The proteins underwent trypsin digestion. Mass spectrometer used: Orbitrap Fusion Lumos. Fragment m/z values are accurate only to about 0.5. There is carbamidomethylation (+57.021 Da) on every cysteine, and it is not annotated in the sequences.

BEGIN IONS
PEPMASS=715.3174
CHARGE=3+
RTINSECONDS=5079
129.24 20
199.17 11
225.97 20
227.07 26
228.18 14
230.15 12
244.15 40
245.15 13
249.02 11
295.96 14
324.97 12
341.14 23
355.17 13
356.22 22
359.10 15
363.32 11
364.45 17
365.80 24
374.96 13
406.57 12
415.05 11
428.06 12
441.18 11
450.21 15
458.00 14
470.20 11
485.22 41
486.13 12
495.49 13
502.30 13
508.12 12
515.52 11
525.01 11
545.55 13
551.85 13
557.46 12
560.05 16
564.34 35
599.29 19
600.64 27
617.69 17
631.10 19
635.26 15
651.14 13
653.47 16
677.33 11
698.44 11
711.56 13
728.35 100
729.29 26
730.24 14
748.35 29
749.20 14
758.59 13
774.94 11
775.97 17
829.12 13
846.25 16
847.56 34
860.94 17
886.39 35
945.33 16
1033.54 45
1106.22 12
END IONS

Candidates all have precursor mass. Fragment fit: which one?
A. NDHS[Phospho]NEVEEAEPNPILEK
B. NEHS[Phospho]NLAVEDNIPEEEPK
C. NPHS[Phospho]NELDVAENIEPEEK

Option B.

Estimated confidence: 99%
Peaks accounted for: 244.15 is y2 +PK, 502.30 is y4 +EE, 728.35 is y6 +PE, 846.25 is b7, 945.33 is b8 +V, 886.39 is b15 2+, 355.17 is y3-H2O, 485.22 is y4-NH3, 450.21 is b4-H3PO4, 227.07 is b2-NH3 or y2-NH3, 748.35 is b7-H3PO4 or b13-H2O 2+, 486.13 is y4-NH3 isotope, 729.29 is y6 isotope